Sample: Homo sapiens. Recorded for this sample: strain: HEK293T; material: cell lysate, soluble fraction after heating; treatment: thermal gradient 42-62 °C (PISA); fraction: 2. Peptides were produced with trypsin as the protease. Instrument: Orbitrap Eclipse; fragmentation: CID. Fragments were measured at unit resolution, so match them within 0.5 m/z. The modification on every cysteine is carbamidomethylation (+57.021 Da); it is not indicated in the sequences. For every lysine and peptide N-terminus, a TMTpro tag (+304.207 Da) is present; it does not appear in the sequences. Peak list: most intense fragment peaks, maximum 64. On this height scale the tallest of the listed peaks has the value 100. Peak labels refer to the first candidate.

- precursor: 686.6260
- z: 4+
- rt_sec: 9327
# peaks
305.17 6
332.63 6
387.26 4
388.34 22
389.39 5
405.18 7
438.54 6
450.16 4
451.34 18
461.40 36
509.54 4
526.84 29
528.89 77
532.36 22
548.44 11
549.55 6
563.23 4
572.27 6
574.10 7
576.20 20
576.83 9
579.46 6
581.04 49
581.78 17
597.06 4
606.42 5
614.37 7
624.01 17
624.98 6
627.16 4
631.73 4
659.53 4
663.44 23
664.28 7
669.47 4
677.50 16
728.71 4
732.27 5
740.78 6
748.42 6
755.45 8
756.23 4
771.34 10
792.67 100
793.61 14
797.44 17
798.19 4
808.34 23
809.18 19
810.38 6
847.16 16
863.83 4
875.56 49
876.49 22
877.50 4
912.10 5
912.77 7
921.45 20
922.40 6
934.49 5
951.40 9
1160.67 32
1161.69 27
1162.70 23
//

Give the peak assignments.
ion	m/z
y3	387.26
y7	875.56
y9²⁺	532.36
y10	1160.67
y10²⁺	581.04
y11²⁺	797.44
y13²⁺	912.10
b4	677.50
b5	808.34
b6	921.45
b6²⁺	461.40
b7²⁺	526.84
b9²⁺	792.67
y7 isotope	876.49
b6 isotope	922.40
y10 isotope	1161.69

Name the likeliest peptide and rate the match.
1) EGADMLMVKPGMPYLDIVR | 99%